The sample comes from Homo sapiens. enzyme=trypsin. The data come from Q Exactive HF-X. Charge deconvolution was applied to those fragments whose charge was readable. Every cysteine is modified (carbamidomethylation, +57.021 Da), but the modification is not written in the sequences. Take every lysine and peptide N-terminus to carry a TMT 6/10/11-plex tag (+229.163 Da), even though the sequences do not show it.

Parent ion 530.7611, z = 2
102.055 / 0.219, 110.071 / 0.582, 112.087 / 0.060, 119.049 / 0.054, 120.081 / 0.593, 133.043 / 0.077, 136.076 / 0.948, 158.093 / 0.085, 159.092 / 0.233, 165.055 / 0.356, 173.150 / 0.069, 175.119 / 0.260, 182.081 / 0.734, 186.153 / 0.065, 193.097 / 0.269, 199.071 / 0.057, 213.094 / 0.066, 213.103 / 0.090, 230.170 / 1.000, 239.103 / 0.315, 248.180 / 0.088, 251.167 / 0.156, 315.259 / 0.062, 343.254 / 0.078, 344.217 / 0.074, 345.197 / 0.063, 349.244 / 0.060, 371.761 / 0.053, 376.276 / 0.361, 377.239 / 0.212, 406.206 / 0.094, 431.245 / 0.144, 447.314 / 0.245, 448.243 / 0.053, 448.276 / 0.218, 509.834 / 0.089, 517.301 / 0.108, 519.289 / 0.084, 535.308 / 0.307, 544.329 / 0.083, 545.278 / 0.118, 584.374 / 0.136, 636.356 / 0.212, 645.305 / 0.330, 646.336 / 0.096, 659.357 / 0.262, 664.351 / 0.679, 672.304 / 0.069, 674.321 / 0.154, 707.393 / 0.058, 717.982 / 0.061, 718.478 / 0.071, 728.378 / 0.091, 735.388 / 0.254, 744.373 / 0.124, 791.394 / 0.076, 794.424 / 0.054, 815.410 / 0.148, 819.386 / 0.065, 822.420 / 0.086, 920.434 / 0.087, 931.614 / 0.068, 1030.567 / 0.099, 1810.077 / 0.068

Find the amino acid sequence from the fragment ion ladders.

The precursor appears at m/z 530.7611 with charge 2+; its neutral mass is 1059.508 Da.

The b series is read from the N-terminus and starts from a proton (1.007):
b1 377.239: +376.232 = F with the terminal +229.16
b2 448.276: +71.037 = A
b3 535.308: +87.032 = S
b4 664.351: +129.043 = E
b5 735.388: +71.037 = A
b6 822.420: +87.032 = S
Whole peptide (MH+, less water) minus the last b ion: 220.08 = a mass that would fit G + Y

Reading, N- to C-terminus: FASEAS[gap 220.08] (unresolved stretches are given as masses).

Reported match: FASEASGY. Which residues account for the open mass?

- GY: calculated 220.085, observed 220.08
Calculated mass 1059.508 Da; observed 1059.508 Da.

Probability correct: 0.99
Annotated peaks: 230.170 [whole tag], 136.076 [immonium Y], 182.081 [y1], 664.351 [b4], 120.081 [immonium F], 239.103 [y2], 535.308 [b3], 735.388 [b5], 102.055 [immonium E], 448.276 [b2], 636.356 [a4], 377.239 [b1], 517.301 [b3-H2O], 646.336 [b4-H2O], 822.420 [b6], 349.244 [a1], 707.393 [a5], 794.424 [a6]